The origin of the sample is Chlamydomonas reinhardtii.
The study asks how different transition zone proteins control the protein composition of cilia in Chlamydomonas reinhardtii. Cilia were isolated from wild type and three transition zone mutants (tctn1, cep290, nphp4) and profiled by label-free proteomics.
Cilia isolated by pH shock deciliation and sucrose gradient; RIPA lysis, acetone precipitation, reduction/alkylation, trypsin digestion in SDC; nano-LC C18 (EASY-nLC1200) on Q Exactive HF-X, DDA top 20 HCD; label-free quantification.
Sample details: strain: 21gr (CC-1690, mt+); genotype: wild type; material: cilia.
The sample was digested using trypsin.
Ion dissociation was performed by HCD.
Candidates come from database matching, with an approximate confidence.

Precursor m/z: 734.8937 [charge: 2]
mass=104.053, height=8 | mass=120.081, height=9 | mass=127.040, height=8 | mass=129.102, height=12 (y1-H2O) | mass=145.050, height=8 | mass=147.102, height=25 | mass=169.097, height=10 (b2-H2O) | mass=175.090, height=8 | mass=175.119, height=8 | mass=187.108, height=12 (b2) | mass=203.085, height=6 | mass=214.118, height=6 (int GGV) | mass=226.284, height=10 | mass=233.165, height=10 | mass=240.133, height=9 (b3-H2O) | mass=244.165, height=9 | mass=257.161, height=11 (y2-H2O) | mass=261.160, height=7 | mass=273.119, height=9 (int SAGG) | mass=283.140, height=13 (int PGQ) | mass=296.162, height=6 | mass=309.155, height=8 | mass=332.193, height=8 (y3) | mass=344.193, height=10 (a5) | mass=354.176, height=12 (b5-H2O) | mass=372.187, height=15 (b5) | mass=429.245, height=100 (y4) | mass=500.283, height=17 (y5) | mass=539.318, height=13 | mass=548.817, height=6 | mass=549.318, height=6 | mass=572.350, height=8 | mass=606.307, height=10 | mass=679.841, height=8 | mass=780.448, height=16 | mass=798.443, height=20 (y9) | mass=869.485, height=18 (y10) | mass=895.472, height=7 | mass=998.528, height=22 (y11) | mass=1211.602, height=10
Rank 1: VSAGGVEAGGALAPGQK - 99%
Elemental formula: C62H105N19O22
Monoisotopic mass: 1467.7682 Da
Precursor mass error: +3.2 ppm
Backbone bonds with an ion: 8 of 16